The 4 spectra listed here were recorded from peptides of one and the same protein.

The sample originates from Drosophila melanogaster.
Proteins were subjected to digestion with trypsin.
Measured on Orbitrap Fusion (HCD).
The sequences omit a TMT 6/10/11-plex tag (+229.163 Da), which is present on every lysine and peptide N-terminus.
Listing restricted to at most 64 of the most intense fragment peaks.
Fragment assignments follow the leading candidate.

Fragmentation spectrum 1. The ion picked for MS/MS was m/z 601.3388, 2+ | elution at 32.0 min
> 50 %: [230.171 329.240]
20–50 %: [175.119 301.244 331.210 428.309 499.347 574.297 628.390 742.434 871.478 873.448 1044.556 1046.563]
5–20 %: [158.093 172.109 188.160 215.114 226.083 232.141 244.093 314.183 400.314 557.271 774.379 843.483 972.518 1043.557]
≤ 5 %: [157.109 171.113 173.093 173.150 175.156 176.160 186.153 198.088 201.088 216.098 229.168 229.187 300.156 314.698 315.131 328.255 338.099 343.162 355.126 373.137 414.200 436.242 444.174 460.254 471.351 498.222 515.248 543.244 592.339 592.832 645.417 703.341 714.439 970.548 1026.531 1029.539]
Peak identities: 175.119: y1, 232.141: y2, 331.210: y3, 460.254: y4, 574.297: y5, 703.341: y6, 774.379: y7, 873.448: y8, 329.240: b1, 428.309: b2, 499.347: b3, 628.390: b4, 742.434: b5, 871.478: b6, 970.548: b7, 157.109: y1-18, 158.093: y1-17, 215.114: y2-17, 314.183: y3-17, 557.271: y5-17, 301.244: a1, 400.314: a2, 471.351: a3, 714.439: a5, 843.483: a6, 592.339: precursor-18^2, 592.832: precursor-17^2, 171.113: internal-VA, 173.093: internal-AE-28, 201.088: internal-AE, 216.098: internal-EN-28, 226.083: internal-EN-18, 244.093: internal-EN, 300.156: internal-VAE, 315.131: internal-AEN, 343.162: internal-NEV, 355.126: internal-ENE-18, 373.137: internal-ENE, 414.200: internal-VAEN, 444.174: internal-AENE, 230.171: tag ion
Proposed sequence: VVAENEVGR
Estimated confidence: confident, 99%

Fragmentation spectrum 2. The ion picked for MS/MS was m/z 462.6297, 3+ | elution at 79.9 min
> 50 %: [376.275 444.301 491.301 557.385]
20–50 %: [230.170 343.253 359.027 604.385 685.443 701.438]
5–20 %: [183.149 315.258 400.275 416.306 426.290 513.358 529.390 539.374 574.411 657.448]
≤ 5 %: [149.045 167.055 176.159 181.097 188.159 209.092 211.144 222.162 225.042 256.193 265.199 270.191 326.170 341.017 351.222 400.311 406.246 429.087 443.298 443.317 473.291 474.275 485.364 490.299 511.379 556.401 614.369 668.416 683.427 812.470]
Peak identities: 376.275: y1, 491.301: y2, 604.385: y3, 701.438: y4, 351.222: y4^2, 343.253: b1, 444.301: b2, 557.385: b3, 685.443: b4, 473.291: y2-18, 474.275: y2-17, 683.427: y4-18, 812.470: y5-17, 406.246: y5-18^2, 426.290: b2-18, 539.374: b3-18, 668.416: b4-17, 315.258: a1, 416.306: a2, 529.390: a3, 657.448: a4, 183.149: internal-PL-28, 211.144: internal-PL, 326.170: internal-PLD, 230.170: tag ion
Proposed sequence: LTIQPLDK
Estimated confidence: confident, 99%

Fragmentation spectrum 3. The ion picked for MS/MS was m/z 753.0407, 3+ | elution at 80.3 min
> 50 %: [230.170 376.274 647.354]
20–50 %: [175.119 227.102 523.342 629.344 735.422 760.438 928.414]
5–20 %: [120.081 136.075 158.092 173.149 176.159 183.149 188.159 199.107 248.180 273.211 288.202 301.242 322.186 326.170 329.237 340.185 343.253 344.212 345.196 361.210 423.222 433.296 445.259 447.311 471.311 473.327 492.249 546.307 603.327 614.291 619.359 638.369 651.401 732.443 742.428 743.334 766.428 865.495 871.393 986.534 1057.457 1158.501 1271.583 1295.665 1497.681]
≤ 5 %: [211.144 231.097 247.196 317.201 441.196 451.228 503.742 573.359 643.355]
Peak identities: 175.119: y1, 322.186: y2, 451.228: y3, 614.291: y4, 743.334: y5, 871.393: y6, 928.414: y7, 1057.457: y8, 1158.501: y9, 1271.583: y10, 1497.681: y12, 344.212: b1, 445.259: b2, 546.307: b3, 647.354: b4, 760.438: b5, 986.534: b7, 158.092: y1-17, 629.344: b4-18, 742.428: b5-18, 619.359: a4, 732.443: a5, 183.149: internal-IP-28, 199.107: internal-PE-28, 211.144: internal-IP, 227.102: internal-PE, 231.097: internal-TE, 340.185: internal-IPE, 120.081: imm. F, 136.075: imm. Y, 230.170: tag ion
Proposed sequence: NTTTIPELTEGQEYEFR
Estimated confidence: confident, 99%

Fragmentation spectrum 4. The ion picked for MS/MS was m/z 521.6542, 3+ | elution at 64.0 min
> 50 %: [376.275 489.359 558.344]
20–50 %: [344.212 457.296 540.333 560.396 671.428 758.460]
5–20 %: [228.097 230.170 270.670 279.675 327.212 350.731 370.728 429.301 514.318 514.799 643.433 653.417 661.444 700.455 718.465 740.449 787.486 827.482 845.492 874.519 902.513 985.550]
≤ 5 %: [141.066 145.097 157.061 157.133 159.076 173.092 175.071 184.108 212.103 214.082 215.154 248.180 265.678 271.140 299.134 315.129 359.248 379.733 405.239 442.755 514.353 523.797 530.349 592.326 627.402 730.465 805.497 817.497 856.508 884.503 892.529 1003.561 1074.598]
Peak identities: 376.275: y1, 489.359: y2, 560.396: y3, 661.444: y4, 718.465: y5, 805.497: y6, 892.529: y7, 344.212: b1, 457.296: b2, 558.344: b3, 671.428: b4, 758.460: b5, 845.492: b6, 902.513: b7, 1003.561: b8, 1074.598: b9, 359.248: y1-17, 643.433: y4-18, 700.455: y5-18, 350.731: y5-18^2, 787.486: y6-18, 874.519: y7-18, 540.333: b3-18, 653.417: b4-18, 740.449: b5-18, 827.482: b6-18, 884.503: b7-18, 985.550: b8-18, 429.301: a2, 530.349: a3, 730.465: a5, 817.497: a6, 141.066: internal-GT-18, 145.097: internal-TA-28, 157.061: internal-SS-18, 159.076: internal-GT, 173.092: internal-TA, 175.071: internal-SS, 230.170: tag ion
Proposed sequence: NITLSSGTALK
Estimated confidence: confident, 99%

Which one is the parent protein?
Bent, isoform F (bt, D1YSG0).